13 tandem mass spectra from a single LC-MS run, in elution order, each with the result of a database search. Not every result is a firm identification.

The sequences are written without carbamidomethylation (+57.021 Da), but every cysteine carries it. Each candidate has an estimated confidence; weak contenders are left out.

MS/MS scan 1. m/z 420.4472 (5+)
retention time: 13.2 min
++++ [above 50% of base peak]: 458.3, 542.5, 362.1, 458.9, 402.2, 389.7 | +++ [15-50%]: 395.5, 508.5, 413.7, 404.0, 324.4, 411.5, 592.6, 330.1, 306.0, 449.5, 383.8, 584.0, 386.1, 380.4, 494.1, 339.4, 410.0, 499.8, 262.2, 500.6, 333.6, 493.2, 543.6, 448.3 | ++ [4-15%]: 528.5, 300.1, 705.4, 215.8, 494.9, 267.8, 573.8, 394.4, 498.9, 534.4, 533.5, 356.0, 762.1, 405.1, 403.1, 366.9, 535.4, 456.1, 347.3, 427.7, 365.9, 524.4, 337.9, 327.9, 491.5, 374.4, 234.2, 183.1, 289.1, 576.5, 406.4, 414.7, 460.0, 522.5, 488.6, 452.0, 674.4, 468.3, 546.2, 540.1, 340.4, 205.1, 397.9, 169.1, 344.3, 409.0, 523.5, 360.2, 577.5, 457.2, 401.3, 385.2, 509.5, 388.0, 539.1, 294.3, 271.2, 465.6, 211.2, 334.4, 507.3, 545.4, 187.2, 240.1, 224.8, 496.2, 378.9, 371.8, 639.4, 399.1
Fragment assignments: -
Sequence: not identified

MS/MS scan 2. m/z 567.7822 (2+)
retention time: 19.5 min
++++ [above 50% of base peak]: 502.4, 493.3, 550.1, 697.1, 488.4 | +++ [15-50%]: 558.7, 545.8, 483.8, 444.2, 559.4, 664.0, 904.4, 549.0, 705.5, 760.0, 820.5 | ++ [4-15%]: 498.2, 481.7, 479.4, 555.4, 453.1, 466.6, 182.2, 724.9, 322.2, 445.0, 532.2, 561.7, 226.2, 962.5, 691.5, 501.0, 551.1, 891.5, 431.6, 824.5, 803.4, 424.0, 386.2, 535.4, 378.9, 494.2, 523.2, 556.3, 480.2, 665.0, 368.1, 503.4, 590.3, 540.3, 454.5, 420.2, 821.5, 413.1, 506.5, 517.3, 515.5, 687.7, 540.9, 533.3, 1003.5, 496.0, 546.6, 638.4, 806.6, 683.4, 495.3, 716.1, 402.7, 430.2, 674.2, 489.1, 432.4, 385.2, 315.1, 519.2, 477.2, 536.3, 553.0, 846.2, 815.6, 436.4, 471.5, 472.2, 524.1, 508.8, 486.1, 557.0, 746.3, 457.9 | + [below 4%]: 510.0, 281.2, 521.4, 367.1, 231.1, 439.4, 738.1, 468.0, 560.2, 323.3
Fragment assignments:
488.4 y_4+
705.5 y_6+ +CG
820.5 y_7+ +D
891.5 y_8+ +A
962.5 y_9+ +A
481.7 y_9++
430.2 b_5+
590.3 b_6+ +C
904.4 b_9+ +GRT
1003.5 b_10+ +V
502.4 b_10++
226.2 b_3-H2O+
558.7 p-H2O++
821.5 y_7+ iso1
Sequence: ATAADCGRTVL
Match probability: 99%

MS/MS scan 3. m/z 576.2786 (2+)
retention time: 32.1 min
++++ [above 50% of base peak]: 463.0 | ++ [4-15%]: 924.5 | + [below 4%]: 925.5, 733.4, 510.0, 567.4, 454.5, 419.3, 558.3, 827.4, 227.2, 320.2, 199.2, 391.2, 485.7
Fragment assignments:
733.4 y_6+
320.2 b_3+ +[Gln->pyro-Glu]-QHA
419.3 b_4+ +V
567.4 p-H2O++
Sequence: [Gln->pyro-Glu]-QHAVVIHSDY
Match probability: 90%

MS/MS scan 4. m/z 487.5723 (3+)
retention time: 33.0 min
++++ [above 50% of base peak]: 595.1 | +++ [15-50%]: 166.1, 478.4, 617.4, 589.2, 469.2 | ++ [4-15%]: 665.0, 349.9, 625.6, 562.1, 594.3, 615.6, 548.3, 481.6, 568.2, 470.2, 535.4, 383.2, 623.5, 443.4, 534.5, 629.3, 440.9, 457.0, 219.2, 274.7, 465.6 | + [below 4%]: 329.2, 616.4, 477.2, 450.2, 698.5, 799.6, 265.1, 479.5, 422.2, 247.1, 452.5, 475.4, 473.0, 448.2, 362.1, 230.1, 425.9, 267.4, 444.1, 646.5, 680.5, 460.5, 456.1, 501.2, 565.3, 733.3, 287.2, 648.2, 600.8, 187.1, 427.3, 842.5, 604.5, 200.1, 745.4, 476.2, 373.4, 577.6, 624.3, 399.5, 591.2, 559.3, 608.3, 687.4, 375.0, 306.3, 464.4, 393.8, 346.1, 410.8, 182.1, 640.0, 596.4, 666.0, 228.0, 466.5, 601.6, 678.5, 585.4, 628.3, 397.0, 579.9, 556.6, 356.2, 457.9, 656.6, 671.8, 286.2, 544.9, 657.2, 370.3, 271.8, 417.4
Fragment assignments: -
Sequence: no confident match

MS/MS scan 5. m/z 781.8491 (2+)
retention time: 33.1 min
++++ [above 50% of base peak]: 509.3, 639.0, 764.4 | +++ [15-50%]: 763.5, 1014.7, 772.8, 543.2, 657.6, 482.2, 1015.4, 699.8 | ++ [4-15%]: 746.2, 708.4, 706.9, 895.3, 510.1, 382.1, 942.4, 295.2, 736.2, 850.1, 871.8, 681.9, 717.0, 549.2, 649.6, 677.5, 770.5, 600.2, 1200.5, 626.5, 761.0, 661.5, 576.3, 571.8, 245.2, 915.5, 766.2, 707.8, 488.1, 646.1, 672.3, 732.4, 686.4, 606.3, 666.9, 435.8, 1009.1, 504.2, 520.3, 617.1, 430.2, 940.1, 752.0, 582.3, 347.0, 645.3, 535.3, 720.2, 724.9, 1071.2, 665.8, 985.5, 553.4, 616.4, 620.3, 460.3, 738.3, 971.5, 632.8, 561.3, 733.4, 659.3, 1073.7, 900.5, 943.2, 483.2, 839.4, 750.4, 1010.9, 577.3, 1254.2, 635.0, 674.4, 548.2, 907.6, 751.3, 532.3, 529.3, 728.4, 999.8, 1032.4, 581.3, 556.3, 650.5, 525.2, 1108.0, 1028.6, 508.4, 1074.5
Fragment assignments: -
Sequence: not identified

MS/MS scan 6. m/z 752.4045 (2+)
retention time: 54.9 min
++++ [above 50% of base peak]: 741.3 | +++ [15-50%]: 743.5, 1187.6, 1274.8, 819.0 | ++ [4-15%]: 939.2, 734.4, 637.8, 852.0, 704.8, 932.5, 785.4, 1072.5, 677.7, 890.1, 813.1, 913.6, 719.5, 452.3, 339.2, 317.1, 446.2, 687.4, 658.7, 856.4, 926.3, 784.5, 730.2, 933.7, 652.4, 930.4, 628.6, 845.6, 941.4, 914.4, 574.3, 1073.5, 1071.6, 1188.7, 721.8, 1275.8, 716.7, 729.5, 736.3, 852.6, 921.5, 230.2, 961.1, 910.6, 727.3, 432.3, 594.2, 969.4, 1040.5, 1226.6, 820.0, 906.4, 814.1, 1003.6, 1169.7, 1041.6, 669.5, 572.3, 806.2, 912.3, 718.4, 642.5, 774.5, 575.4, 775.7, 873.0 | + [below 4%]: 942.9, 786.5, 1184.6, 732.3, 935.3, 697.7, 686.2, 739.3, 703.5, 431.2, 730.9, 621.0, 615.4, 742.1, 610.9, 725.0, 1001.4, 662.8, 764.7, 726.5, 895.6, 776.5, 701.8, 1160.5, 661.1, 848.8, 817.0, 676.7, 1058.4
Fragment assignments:
446.2 y_4+
574.3 y_6+ +GA
687.4 y_7+ +L
774.5 y_8+ +S
932.5 y_10+ +SA
1003.6 y_11+ +A
1187.6 y_13+ +PS
1274.8 y_14+ +S
637.8 y_14++
230.2 b_2+ +TQ
317.1 b_3+ +S
572.3 b_6+ +PSA
730.2 b_8+ +SA
930.4 b_10+ +SL
669.5 y_7-H2O+
1072.5 y_12-H2O+
1169.7 y_13-H2O+
969.4 b_11-H2O+
1040.5 b_12-H2O+
1226.6 b_14-H2O+
743.5 p-H2O++
933.7 y_10+ iso1
1188.7 y_13+ iso1
1275.8 y_14+ iso1
Sequence: TQSPSASASLGASVKL
Match probability: 99%

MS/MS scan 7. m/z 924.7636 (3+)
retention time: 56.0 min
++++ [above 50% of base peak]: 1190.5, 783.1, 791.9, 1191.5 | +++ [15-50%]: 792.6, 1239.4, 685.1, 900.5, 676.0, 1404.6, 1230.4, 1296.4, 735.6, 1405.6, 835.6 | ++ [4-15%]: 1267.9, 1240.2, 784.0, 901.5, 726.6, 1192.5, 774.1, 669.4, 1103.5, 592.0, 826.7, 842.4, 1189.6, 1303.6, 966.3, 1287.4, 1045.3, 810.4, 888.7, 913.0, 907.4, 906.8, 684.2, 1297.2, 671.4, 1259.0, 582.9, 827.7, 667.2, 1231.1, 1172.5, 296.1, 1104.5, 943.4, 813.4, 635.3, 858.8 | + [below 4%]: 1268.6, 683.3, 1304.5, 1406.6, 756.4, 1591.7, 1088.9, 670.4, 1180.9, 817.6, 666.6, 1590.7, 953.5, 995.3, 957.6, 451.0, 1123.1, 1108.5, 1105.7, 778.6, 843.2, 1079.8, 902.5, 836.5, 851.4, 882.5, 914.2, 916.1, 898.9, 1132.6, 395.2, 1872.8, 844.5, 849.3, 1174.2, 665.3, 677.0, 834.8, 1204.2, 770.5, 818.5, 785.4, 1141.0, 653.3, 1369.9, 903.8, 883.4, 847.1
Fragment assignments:
296.1 y_3+ +GGY
395.2 y_4+ +V
684.2 y_7+ +SSD
842.4 y_9+ +GT
943.4 y_10+ +T
1103.5 y_11+ +C
1190.5 y_12+ +S
1303.6 y_13+ +I
1404.6 y_14+ +T
1590.7 y_16+ +SV
1872.8 y_19+ +PGQ
669.4 b_6+
756.4 b_7+ +S
813.4 b_8+ +G
900.5 b_9+ +S
592.0 b_12++ +PGQ
635.3 b_13++ +S
685.1 b_14++ +V
735.6 b_15++ +T
791.9 b_16++ +I
835.6 b_17++ +S
966.3 b_19++ +CT
1189.6 b_24++
1239.4 b_25++ +V
1267.9 b_26++ +G
1296.4 b_27++ +G
1172.5 y_12-H2O+
882.5 b_9-H2O+
676.0 b_14-H2O++
726.6 b_15-H2O++
783.1 b_16-H2O++
826.7 b_17-H2O++
1230.4 b_25-H2O++
670.4 b_6+ iso1
901.5 b_9+ iso1
1104.5 y_11+ iso1
1191.5 y_12+ iso1
1304.5 y_13+ iso1
1405.6 y_14+ iso1
1591.7 y_16+ iso1
Sequence: TQPRSVSGSPGQSVTISCTGTSSDVGGY
Match probability: 99%

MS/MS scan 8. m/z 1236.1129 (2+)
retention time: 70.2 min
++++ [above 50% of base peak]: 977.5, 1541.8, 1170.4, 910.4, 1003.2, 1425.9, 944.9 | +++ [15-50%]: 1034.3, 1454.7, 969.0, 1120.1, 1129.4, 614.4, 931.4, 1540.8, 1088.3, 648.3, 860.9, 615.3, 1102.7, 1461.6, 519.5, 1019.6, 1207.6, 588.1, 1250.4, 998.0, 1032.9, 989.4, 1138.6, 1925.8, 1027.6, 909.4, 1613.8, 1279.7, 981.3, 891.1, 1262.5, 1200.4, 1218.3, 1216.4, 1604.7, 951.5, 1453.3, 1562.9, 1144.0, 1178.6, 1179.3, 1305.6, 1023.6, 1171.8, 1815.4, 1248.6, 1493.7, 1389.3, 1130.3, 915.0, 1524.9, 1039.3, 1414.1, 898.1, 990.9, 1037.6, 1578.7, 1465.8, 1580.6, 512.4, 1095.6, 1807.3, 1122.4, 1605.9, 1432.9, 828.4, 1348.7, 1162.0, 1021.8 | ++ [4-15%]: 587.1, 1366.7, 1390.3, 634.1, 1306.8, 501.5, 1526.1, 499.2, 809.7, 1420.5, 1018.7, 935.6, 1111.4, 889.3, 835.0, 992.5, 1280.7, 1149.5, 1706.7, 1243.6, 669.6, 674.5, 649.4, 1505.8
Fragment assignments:
648.3 y_6+
931.4 y_9+ +PSV
1562.9 y_15+
977.5 y_19++
909.4 b_10+
1037.6 b_11+ +K
1279.7 b_13+ +IE
1366.7 b_14+ +S
1540.8 b_16+ +SS
1120.1 b_23++
1019.6 b_11-H2O+
1348.7 b_14-H2O+
1706.7 b_18-H2O+
649.4 y_6+ iso1
1280.7 b_13+ iso1
Sequence: SASDASPPPVKIESSSPSVTEGQTL
Match probability: 90%

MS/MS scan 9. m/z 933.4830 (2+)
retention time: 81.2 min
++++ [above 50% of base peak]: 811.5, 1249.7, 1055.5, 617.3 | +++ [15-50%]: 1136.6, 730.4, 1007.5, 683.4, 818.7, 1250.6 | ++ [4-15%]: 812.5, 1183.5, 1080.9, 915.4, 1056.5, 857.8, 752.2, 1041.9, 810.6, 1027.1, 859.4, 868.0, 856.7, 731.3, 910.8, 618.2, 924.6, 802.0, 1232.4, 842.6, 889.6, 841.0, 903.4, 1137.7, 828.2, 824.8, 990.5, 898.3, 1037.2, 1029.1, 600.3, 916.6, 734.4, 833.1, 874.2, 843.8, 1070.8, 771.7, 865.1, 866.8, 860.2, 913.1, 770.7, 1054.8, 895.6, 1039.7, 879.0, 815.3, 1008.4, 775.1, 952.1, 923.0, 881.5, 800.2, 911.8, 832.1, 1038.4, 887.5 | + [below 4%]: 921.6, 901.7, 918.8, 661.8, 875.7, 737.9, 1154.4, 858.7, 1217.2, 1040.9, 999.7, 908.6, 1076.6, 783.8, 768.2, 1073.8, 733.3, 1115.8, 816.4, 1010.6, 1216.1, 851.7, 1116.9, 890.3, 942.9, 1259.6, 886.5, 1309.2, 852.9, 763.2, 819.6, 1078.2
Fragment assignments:
617.3 y_5+
730.4 y_6+ +L
859.4 y_7+ +E
1055.5 y_9+ +PV
1183.5 y_10+ +Q
683.4 b_6+
811.5 b_7+ +Q
1007.5 b_9+ +PV
1136.6 b_10+ +E
1249.7 b_11+ +L
990.5 b_9-NH3+
924.6 p-H2O++
618.2 y_5+ iso1
731.3 y_6+ iso1
812.5 b_7+ iso1
1008.4 b_9+ iso1
1056.5 y_9+ iso1
1137.7 b_10+ iso1
1250.6 b_11+ iso1
Sequence: NALREVQPVELPNCNL
Match probability: 99%

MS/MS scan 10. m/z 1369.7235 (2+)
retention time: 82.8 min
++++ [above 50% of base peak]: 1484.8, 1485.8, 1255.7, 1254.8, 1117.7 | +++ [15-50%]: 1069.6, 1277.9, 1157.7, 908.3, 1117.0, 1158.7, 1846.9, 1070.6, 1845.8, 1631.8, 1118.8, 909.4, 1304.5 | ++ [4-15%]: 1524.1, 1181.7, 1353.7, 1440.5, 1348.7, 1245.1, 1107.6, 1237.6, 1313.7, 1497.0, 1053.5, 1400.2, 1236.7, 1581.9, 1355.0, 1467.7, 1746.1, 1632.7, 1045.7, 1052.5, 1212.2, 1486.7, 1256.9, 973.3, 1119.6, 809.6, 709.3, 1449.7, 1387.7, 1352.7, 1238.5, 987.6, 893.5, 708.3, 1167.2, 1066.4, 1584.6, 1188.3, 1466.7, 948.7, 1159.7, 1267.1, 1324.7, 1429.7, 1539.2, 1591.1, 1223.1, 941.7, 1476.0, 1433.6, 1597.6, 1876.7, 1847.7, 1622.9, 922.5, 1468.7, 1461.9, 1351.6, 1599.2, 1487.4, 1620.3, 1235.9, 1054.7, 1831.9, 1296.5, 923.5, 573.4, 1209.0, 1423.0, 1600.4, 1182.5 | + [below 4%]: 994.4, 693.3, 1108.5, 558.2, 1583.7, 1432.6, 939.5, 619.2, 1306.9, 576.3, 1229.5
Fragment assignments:
987.6 y_9+
1387.7 y_13+
1484.8 y_14+ +P
1631.8 y_15+ +F
693.3 b_7+
893.5 b_9+ +TV
1107.6 b_11+ +TL
1254.8 b_12+ +F
1622.9 b_16+
1304.5 b_25++
1236.7 b_12-H2O+
1237.6 b_12-NH3+
1108.5 b_11+ iso1
1238.5 b_12-NH3+ iso1
1485.8 y_14+ iso1
1632.7 y_15+ iso1
Sequence: GQPKANPTVTLFPPSSEELQANKATL
Match probability: 90%

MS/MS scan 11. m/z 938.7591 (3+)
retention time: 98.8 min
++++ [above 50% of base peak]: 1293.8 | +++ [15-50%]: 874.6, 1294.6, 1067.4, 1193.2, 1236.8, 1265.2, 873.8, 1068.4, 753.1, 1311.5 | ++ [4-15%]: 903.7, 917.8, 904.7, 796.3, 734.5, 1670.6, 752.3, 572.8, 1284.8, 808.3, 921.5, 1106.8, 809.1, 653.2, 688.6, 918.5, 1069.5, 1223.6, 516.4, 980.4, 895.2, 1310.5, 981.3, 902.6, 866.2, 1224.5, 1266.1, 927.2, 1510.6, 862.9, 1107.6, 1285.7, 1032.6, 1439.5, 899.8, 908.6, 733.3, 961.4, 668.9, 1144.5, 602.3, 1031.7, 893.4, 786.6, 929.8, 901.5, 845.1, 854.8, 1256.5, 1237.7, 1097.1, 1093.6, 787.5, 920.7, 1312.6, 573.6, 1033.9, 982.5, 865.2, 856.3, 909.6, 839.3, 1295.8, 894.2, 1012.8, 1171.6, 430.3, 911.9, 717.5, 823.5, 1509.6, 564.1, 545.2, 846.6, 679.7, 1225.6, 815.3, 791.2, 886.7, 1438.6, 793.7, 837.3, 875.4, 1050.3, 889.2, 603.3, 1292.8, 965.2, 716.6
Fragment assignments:
430.3 y_5+
545.2 y_6+ +D
602.3 y_7+ +G
733.3 y_8+ +M
893.4 y_9+ +C
980.4 y_10+ +S
1067.4 y_11+ +S
1223.6 y_13+ +GV
1310.5 y_14+ +S
1438.6 y_16+ +GA
1509.6 y_17+ +A
901.5 b_8+
653.2 b_11++ +MIC
753.1 b_14++ +AGA
796.3 b_15++ +S
874.6 b_17++ +GV
917.8 b_18++ +S
961.4 b_19++ +S
1193.2 b_23++
1236.8 b_24++ +S
1265.2 b_25++ +G
1293.8 b_26++ +G
1068.4 y_11+ iso1
1224.5 y_13+ iso1
Sequence: WGSRVTDVMICAGASGVSSCMGDSGGPL
Match probability: 90%

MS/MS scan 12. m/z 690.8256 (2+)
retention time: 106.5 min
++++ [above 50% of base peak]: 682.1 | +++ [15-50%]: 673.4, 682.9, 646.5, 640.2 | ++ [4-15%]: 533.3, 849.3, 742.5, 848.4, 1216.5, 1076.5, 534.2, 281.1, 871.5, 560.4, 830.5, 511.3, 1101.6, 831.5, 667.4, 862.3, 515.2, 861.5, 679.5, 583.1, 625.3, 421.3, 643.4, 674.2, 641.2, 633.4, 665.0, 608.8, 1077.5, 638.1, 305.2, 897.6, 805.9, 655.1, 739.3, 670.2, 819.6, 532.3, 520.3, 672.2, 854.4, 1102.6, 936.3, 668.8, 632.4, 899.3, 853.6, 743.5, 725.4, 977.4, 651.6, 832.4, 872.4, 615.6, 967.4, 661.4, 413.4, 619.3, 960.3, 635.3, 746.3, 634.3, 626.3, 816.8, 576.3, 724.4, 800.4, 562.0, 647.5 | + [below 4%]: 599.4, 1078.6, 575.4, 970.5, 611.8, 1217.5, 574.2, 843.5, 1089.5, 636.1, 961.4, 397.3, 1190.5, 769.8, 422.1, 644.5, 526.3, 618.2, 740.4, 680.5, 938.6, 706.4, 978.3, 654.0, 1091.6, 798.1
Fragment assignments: -
Sequence: unidentified

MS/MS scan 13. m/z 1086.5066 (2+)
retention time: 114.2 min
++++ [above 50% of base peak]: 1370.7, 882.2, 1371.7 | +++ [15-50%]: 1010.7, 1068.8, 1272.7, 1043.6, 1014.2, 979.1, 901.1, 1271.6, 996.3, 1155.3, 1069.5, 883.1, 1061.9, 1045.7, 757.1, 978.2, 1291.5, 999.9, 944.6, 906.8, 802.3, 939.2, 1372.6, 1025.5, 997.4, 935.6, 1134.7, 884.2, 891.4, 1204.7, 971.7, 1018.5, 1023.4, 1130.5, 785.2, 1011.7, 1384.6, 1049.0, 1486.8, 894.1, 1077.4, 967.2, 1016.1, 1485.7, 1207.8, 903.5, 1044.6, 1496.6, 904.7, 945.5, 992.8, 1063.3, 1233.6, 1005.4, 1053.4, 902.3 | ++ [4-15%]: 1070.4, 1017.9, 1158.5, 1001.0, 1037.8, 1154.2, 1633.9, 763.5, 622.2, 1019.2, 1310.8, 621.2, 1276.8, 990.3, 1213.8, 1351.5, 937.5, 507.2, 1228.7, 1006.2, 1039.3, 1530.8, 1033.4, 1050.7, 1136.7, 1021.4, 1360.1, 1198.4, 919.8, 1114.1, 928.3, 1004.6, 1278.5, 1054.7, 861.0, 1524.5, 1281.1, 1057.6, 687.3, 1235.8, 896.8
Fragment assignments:
687.3 y_5+
802.3 y_6+ +D
901.1 y_7+ +V
1014.2 y_8+ +L
1228.7 y_10+ +VD
1384.6 y_11+ +R
944.6 b_9+
1043.6 b_10+ +V
1158.5 b_11+ +D
1271.6 b_12+ +L
1370.7 b_13+ +V
1485.7 b_14+ +D
785.2 y_6-NH3+
1025.5 b_10-H2O+
996.3 b_18++ or y_8-H2O+
1077.4 p-H2O++
945.5 b_9+ iso1
1044.6 b_10+ iso1
1371.7 b_13+ iso1
1486.8 b_14+ iso1
Sequence: TAQGTSELRVDLVDFEDNY
Match probability: 99%

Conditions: Taxonomy: Homo sapiens. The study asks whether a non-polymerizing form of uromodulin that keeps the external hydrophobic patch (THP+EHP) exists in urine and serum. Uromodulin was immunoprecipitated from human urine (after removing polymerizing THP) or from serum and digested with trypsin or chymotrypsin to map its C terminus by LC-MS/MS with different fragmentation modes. Conditions of this sample: method: Orbitrap Fusion Lumos, chymotrypsin digest, CID. Proteins were digested with chymotrypsin. MS2 fragmentation method: CID. Expect fragment mass errors of up to 0.5 m/z.